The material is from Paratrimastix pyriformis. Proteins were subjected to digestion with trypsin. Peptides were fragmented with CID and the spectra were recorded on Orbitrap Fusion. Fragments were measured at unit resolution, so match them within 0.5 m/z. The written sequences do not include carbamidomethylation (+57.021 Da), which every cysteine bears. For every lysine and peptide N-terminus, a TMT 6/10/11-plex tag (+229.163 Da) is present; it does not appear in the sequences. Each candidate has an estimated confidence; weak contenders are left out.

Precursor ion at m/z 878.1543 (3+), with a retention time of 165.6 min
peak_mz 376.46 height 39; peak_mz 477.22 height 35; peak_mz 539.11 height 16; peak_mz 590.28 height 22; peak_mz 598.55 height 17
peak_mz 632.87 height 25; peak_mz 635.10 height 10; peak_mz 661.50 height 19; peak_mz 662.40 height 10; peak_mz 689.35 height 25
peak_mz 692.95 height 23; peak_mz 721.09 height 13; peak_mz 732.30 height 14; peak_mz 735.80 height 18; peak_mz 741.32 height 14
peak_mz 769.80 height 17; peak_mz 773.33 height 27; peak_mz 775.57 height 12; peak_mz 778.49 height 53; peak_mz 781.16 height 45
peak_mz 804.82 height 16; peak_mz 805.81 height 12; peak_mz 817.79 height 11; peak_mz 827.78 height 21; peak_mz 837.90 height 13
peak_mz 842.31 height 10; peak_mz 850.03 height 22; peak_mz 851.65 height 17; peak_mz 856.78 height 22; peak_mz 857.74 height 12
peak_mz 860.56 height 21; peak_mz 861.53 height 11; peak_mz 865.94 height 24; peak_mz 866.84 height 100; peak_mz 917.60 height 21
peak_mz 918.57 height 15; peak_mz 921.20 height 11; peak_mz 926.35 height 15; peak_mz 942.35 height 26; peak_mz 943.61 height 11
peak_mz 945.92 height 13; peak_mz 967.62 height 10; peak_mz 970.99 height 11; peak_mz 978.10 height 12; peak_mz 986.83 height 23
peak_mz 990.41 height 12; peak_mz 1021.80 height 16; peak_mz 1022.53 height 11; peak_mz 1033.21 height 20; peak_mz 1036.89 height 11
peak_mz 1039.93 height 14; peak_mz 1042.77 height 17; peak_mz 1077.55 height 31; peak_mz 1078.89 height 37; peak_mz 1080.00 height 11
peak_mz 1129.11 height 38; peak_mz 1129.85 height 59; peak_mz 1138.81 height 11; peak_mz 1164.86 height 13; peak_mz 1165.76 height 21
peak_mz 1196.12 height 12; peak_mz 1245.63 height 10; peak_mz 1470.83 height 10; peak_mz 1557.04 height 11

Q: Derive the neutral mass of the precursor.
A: That works out to 2631.441 Da: (m/z − 1.00728) × 3.

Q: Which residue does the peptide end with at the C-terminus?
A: Residue: lysine (K).

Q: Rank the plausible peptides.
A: FQVSLIDYCISPTFAALTK
Probability: 99%
Alternatives: none

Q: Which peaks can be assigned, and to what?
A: 376.46 [y1], 477.22 [y2], 590.28 [y3], 661.50 [y4], 662.40 [y4 isotope], 732.30 [y5], 778.49 [b11++], 917.60 [b6], 918.57 [b6 isotope], 986.83 [b15++], 1022.53 [b16++], 1077.55 [y8], 1078.89 [b17++]

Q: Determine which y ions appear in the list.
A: y1, y2, y3, y4, y5 and y8.

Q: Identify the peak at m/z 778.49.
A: m/z: 778.49 | Ion: b11++ | Description: the first 11 residues (FQVSLIDYCIS), charge 2+